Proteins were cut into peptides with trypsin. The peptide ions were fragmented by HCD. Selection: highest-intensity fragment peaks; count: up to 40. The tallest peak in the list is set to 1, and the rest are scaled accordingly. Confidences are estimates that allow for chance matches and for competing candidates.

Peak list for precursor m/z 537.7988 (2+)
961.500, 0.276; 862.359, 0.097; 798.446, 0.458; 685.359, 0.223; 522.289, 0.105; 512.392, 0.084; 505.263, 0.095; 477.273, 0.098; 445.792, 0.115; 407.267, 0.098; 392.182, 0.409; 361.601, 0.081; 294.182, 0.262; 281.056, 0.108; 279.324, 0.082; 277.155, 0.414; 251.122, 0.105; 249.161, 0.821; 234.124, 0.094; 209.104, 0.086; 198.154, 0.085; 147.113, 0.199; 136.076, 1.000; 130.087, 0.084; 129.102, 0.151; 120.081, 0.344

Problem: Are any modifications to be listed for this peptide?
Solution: None to report.

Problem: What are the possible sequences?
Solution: IYLYDLFK (99%)

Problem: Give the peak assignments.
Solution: 136.076 immonium Y | 249.161 a2 | 798.446 y6 | 277.155 b2 | 392.182 int LYD | 120.081 immonium F | 961.500 y7 | 294.182 y2 | 685.359 y5 | 147.113 y1 | 129.102 y1-H2O | 522.289 y4 | 407.267 y3 | 505.263 y4-NH3 | 130.087 y1-NH3